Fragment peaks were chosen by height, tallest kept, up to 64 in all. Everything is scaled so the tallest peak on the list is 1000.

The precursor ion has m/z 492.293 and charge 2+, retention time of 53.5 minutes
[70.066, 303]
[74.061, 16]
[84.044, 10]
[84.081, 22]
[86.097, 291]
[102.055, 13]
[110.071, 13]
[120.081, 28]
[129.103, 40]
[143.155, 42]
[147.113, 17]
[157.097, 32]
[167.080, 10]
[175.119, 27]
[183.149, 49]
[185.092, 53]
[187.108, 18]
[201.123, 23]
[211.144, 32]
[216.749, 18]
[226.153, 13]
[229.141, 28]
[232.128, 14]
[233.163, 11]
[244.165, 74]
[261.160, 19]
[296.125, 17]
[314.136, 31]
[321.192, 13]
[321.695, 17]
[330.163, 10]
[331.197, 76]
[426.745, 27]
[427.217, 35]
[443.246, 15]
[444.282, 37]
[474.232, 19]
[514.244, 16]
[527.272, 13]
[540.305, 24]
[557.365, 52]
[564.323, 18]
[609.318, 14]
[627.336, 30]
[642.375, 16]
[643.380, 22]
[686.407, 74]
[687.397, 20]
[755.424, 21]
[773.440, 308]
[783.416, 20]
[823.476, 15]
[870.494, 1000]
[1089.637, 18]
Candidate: IPSEIISPK
ID confidence: high, 99%
Alternatives: n/a
Mods: none
Monoisotopic mass: 982.5699 Da
Intensity explained: 86%
Bonds covered: 8 of 8
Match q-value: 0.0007
Protein: Pyruvate dehydrogenase phosphatase regulatory subunit, mitochondrial (PDPR, Q8NCN5)
Protein positions: 152-160
Interpreted peaks:
| m/z | ion |
|---|---|
| 70.066 | immonium P |
| 84.044 | immonium E-H2O |
| 84.081 | immonium K-NH3 |
| 86.097 | immonium L/I |
| 102.055 | immonium E |
| 129.103 | y1-H2O |
| 147.113 | y1 |
| 157.097 | int. PS-CO |
| 167.080 | int. PS-H2O |
| 183.149 | a2 |
| 185.092 | int. PS |
| 201.123 | int. IS |
| 211.144 | b2 |
| 226.153 | y2-H2O |
| 244.165 | y2 |
| 296.125 | int. PSE-H2O |
| 314.136 | int. PSE |
| 330.163 | int. SEI |
| 331.197 | y3 |
| 426.745 | y8-H2O++ |
| 427.217 | b4 |
| 443.246 | int. SEII |
| 444.282 | y4 |
| 540.305 | b5 |
| 557.365 | y5 |
| 627.336 | int. PSEIIS |
| 686.407 | y6 |
| 755.424 | y7-H2O |
| 773.440 | y7 |
| 870.494 | y8 |

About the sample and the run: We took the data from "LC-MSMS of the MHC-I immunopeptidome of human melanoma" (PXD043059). Material from Homo sapiens was analysed. Experimental condition: extract: MHC class I immunoprecipitated peptides. Enzyme field: none; sample not digested. Spectra from orbitrap.